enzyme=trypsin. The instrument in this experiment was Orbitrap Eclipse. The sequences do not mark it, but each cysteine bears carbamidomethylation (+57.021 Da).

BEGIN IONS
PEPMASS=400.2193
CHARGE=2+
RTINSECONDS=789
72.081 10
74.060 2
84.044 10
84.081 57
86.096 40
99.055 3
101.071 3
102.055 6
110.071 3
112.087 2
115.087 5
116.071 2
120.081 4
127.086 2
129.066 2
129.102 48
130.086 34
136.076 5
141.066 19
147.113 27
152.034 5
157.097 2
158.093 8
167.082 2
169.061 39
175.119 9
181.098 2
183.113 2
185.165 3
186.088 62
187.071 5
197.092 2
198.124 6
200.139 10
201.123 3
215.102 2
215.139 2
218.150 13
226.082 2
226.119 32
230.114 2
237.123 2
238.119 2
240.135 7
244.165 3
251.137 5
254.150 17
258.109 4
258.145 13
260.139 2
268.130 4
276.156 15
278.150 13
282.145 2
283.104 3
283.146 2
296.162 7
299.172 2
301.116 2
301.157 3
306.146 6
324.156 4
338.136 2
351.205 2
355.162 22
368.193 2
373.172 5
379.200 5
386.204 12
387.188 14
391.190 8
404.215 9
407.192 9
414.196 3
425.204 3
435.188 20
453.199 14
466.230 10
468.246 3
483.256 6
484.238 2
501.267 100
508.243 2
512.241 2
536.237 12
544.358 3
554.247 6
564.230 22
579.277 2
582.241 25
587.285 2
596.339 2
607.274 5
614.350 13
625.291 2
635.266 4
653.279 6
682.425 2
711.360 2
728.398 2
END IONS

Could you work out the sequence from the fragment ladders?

Precursor neutral mass is 798.424 Da (m/z 400.2193, charge state 2+).

With water plus a proton (19.018) as the starting point, the y ladder from the C-terminus reads:
y1 147.113: +128.095 = K
y2 276.156: +129.043 = E
y3 404.215: +128.059 = Q
y4 501.267: +97.052 = P
y5 614.350: +113.083 = L/I
y6 728.398: +114.048 = N
MH+ minus the last y ion: 71.03 = A

The b series is read from the N-terminus and starts from a proton (1.007):
b2 186.088: +185.081 = a mass that would fit A + N, or G + Q
b3 299.172: +113.084 = L/I

Sequence matched: ANIPQEK (theoretical mass 798.424 Da). Telling L from I takes more than these masses.

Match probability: 99%
Peak labels: y4 501.267, b2 186.088, imm(K-NH3) 84.081, y1-H2O 129.102, imm(L/I) 86.096, b2-NH3 169.061, y1-NH3 130.086, int(PQ) 226.119, y1 147.113, int(PQE) 355.162, y2 276.156, y3-NH3 387.188, y2-H2O 258.145, y5 614.350, y3-H2O 386.204, imm(E-H2O) 84.044, y3 404.215, a2 158.093, int(PQ-CO) 198.124, imm(E) 102.055, y4-H2O 483.256, b4-NH3 379.200, y4++ 251.137, int(QE) 258.109, int(IPQE) 468.246, imm(Q) 101.071, y4-NH3 484.238, b3 299.172, y6 728.398, int(QE-CO) 230.114, y5-H2O 596.339, b3-NH3 282.145